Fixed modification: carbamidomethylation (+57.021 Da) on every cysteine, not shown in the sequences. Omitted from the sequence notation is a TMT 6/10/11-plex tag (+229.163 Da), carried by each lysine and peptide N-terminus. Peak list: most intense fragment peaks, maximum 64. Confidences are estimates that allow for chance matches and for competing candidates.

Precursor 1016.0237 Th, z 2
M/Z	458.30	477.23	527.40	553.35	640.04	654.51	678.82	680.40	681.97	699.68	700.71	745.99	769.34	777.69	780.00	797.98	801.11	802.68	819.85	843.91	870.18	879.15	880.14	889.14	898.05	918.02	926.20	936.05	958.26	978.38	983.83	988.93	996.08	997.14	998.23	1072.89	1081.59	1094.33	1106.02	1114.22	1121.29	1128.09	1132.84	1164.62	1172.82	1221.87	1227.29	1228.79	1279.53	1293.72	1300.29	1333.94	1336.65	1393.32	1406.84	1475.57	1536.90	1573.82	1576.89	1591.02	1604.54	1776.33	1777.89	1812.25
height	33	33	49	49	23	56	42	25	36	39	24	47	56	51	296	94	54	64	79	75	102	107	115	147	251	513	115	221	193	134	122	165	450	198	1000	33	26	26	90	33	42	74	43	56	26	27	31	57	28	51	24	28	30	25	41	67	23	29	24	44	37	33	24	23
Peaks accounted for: 553.35 -> y5, 654.51 -> y6, 1164.62 -> y10, 1293.72 -> y11, 1406.84 -> y12, 1573.82 -> y13, 458.30 -> b2, 527.40 -> b3-H3PO4, 769.34 -> b5-H3PO4, 1132.84 -> b8-H3PO4, 1279.53 -> b9-H3PO4, 1591.02 -> b12-H3PO4, 926.20 -> a6
Possible identities:
#1 VES[Phospho]LESLYFTPIPAR (prob. 90%)
Chemical formula: C88[13C]4H145N19[15N]O29P; Precursor mass error: -0.0 ppm; Intensity explained: 11%; Bonds covered: 6 of 14; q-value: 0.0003; Protein: Nuclear mitotic apparatus protein 1 (NUMA1, Q14980); Taxon: Homo sapiens; Order not shown by the fragments: V1-E2, S6-F9, P11-R15

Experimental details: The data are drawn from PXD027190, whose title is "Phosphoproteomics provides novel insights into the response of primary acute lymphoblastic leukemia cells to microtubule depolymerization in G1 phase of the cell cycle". Organism(s): Homo sapiens. Sample conditions: strain: ALL-5 primary acute lymphoblastic leukemia cells; material: cells (G1 phase, elutriated); health: acute lymphoblastic leukemia; medium: Iscove's Modified Dulbecco's Medium with supplements; extract: phosphopeptide enriched (TiO2 and Fe-NTA). Digestion enzyme: trypsin. The experiment used Orbitrap Fusion Lumos as its mass spectrometer. Fragment tolerance: 0.5 m/z.